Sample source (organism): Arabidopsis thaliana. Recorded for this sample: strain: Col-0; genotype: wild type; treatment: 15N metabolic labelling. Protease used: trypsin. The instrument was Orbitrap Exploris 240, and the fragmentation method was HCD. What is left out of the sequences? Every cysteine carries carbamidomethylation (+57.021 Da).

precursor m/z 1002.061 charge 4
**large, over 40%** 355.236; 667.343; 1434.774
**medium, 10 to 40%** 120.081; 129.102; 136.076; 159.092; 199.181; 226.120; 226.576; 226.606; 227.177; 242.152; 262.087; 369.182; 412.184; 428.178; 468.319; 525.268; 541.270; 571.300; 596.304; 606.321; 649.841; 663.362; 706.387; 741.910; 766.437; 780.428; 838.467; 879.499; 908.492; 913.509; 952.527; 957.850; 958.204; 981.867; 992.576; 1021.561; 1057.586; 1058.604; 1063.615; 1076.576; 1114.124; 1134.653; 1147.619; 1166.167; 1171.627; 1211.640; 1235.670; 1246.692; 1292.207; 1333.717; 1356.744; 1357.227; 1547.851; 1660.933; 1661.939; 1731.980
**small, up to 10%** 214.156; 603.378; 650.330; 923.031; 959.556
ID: IIQLPQGELAAPTNDINTTVALALLTSVAYFYAGLSKK [0.99]
PTMs: none; Molecular formula: C184H298N44O55; Calculated mass: 4004.1874 Da; Backbone bonds with an ion: 21 of 37; Source protein: ATP synthase subunit a, chloroplastic (atpI, P56758); Residues: 121-158; Neutral mass: 4004.215 Da
Marked peaks: 120.081 -> immonium F; 129.102 -> y(1)-H2O; 136.076 -> immonium Y; 199.181 -> a(2); 214.156 -> int IQ-CO; 226.120 -> int PQ; 227.177 -> b(2); 242.152 -> int IQ; 355.236 -> b(3); 412.184 -> int PQGE; 428.178 -> int PTND; 468.319 -> b(4); 525.268 -> int PQGEL; 596.304 -> int PQGELA; 603.378 -> y(6); 766.437 -> y(7); 879.499 -> b(8); 913.509 -> y(8); 923.031 -> y(17)++; 957.850 -> y(27)+++; 992.576 -> b(9); 1058.604 -> y(20)++; 1063.615 -> b(10); 1076.576 -> y(9); 1134.653 -> b(11); 1147.619 -> y(10); 1166.167 -> y(22)++; 1246.692 -> y(11); 1333.717 -> y(12); 1434.774 -> y(13); 1547.851 -> y(14); 1660.933 -> y(15); 1661.939 -> y(15) isotope; 1731.980 -> y(16)